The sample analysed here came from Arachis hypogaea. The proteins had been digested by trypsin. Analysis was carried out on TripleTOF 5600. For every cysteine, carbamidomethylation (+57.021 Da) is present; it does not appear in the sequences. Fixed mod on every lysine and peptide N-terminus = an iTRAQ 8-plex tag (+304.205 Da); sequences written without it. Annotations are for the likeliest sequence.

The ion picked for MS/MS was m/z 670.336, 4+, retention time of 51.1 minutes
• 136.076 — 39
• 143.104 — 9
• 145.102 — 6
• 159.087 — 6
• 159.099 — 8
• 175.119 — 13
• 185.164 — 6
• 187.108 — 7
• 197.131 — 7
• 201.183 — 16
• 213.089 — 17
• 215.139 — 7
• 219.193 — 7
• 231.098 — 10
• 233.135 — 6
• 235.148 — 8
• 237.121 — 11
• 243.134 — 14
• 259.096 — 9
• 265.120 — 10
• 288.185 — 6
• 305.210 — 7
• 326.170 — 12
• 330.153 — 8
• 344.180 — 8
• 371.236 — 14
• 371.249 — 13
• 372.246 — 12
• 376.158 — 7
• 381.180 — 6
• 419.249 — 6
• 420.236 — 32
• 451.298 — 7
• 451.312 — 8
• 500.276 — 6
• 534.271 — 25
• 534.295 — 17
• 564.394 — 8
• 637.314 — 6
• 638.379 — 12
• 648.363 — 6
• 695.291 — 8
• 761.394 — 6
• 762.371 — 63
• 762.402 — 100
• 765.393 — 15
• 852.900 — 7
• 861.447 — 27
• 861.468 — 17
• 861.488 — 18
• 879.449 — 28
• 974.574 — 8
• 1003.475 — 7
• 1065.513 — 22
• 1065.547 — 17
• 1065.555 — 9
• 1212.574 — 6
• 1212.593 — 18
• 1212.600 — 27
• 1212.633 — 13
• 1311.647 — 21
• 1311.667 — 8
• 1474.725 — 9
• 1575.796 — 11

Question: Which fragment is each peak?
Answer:
  175.119 y1
  371.236 y3
  500.276 y4
  765.393 y6
  879.449 y7
  1065.513 y8
  1212.593 y9
  1311.667 y10
  1474.725 y11
  1575.796 y12
  852.900 y13++
  420.236 b1
  762.402 b5
  861.468 b6
  861.447 y7-H2O
  213.089 internal ET-H2O
  215.139 internal IE-CO
  231.098 internal ET
  243.134 internal IE
  265.120 internal TY
  326.170 internal EPV
  344.180 internal IET
  136.076 Y immonium

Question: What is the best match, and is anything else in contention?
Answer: DGGLDVIETYVFWNQHEPVR
Chance of being right: 0.99

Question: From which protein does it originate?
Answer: Beta-galactosidase (Ahy_A08g039298, A0A445BVV8), residues 84 to 103; it is shared, with other genes numbering 1.

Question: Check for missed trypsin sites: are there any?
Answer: Missed sites: 0.